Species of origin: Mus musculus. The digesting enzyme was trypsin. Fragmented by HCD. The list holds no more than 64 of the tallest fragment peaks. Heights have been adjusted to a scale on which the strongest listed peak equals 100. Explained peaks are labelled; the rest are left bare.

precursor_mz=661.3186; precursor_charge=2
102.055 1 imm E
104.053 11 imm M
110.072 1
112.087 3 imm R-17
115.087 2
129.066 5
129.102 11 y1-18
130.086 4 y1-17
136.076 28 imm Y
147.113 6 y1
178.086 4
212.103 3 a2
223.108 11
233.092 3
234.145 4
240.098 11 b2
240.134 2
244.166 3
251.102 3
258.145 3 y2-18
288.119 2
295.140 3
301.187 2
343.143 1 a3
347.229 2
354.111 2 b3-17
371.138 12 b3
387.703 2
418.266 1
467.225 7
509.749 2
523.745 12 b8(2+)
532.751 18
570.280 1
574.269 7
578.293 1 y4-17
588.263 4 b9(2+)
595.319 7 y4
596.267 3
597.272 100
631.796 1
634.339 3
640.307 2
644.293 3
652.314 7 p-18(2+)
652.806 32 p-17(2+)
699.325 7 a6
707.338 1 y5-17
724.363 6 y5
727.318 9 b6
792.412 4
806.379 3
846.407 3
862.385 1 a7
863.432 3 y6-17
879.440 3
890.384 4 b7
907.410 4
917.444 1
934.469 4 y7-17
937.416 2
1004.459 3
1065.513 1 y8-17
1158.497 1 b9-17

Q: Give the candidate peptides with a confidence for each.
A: (-17.03)-QQMAREYREK (0.99)

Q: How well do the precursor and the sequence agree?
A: Expected m/z 661.3195; deviation -1.4 ppm.